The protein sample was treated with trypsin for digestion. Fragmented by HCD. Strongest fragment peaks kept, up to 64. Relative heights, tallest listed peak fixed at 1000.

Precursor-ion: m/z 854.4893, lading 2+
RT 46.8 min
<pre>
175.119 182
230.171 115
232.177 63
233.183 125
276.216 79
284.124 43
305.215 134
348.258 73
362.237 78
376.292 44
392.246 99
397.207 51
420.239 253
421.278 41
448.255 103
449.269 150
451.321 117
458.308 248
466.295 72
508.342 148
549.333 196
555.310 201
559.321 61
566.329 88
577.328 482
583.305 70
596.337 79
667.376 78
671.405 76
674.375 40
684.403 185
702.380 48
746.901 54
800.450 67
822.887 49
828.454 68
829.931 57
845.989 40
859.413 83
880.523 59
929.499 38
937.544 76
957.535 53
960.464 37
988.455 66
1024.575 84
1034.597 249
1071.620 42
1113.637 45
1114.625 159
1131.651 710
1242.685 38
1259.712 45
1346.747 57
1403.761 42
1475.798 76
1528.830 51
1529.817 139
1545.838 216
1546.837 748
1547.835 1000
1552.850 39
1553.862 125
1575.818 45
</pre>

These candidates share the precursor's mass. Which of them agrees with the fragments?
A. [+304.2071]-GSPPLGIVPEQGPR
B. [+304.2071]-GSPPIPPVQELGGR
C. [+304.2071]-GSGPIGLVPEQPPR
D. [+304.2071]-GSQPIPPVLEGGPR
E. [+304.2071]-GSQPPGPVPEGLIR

Selected: E, [+304.2071]-GSQPPGPVPEGLIR. For the b and y ions, the match counts are 6 for A, 5 for B, 5 for C, 10 for D and 17 for E.

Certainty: firm
Peak annotations: 175.12 = y1+, 284.12 = internal PEG, 305.22 = cleaved tag, 362.24 = b1+, 392.25 = y7++, 397.21 = internal PEGL, 421.28 = a2+, 448.26 = internal PPGPV, 449.27 = b2+, 458.31 = y4+, 549.33 = a3+, 559.32 = b3-H2O+, 566.33 = y11++, 577.33 = b3+, 667.38 = y6-NH3+, 674.38 = b4+, 684.40 = y6+, 828.45 = b6+, 845.99 = prec-NH3++, 880.52 = y8+, 937.54 = y9+, 1024.58 = b8+, 1034.60 = y10+, 1113.64 = y11-H2O+, 1114.63 = y11-NH3+, 1131.65 = y11+, 1242.69 = y12-NH3+, 1259.71 = y12+, 1346.75 = y13+, 1403.76 = b12-NH3+